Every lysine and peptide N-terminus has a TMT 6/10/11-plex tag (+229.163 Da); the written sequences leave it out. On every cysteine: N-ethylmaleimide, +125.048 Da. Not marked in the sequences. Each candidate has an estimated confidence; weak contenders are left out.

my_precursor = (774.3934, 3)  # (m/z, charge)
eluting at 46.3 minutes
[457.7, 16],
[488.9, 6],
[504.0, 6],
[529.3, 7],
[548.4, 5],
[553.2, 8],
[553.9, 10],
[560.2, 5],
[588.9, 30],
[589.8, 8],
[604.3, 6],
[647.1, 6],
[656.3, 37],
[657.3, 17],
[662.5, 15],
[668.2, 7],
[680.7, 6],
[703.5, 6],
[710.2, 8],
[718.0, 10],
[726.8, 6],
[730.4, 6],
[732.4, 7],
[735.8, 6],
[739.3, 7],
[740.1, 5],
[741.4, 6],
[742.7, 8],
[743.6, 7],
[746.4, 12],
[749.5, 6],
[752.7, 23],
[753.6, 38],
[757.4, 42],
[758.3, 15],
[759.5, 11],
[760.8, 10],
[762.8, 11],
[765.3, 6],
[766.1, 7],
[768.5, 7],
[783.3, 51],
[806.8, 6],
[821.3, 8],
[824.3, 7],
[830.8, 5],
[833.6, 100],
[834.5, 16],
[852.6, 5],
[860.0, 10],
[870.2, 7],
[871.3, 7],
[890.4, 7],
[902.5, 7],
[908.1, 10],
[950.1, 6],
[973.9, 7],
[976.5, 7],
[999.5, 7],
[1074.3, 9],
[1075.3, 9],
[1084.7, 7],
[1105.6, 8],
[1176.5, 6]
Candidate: ASDSTDAVEAFQLTPQQQR, probability 90%
Modifications: only the fixed ones
Theoretical neutral mass: 2320.1498 Da
Precursor error: +3.7 ppm
Intensity explained: 41%
Protein: E3 ubiquitin-protein ligase UHRF2 (Uhrf2, Q7TMI3)
Protein positions: 681-699
Fragment annotation: b10++ = 588.9, y5+ = 656.3, y5+ iso1 = 657.3, b11++ = 662.5, y6+ = 757.4, b13++ = 783.3, b14++ = 833.6, b8+ = 976.5, b18++ = 1074.3, b9+ = 1105.6, b10+ = 1176.5

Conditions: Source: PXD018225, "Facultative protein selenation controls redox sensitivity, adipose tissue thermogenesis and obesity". Source species: Mus musculus. Cleavage enzyme: trypsin. Which instrument and fragmentation? LTQ Orbitrap Velos and CID. Fragment masses are of low resolution, good to about 0.5 m/z.